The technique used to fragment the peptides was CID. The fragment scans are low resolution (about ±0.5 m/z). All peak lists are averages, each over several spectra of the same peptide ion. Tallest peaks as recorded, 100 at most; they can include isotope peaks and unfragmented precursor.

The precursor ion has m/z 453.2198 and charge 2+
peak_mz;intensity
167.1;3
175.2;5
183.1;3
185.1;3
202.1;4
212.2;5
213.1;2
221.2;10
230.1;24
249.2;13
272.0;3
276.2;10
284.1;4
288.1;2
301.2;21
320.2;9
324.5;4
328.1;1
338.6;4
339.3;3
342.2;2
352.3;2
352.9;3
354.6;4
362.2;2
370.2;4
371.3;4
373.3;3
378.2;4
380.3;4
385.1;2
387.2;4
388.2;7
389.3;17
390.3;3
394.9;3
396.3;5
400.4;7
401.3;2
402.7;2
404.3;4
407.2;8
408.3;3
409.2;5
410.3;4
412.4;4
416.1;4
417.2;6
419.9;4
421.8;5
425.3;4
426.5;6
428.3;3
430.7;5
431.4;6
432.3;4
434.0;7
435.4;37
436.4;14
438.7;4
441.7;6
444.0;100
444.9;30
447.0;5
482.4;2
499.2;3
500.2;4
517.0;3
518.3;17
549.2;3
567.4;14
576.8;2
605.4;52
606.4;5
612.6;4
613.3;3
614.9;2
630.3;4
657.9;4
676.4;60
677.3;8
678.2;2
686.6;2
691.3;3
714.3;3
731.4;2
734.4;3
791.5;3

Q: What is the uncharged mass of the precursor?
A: That works out to 904.425 Da: (m/z − 1.00728) × 2.

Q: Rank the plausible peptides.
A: NDASEITR
Confidence in the match: 99%
Lower-ranked matches: nothing close

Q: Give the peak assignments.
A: y1 at 175.2 | a2 at 202.1 | b2-H2O at 212.2 | b2 at 230.1 | y2 at 276.2 | b3-NH3 at 284.1 | b3 at 301.2 | b4-H2O at 370.2 | b4 at 388.2 | y3 at 389.3 | y3 13C at 390.3 | precursor-H2O++ at 444.0 | b5-H2O at 499.2 | y4 at 518.3 | y5 at 605.4 | y5 13C at 606.4 | b6-NH3 at 613.3 | b6 at 630.3 | y6 at 676.4 | y6 13C at 677.3 | b7-NH3 at 714.3 | b7 at 731.4 | y7 at 791.5

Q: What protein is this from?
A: Protein sly1 (sly1, O74534), residues 332 to 339.

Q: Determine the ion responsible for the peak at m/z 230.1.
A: The ion observed at m/z 230.1 is b2. It represents the first 2 residues (ND), charge 1+.

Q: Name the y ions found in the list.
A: y1, y2, y3, y4, y5, y6 and y7.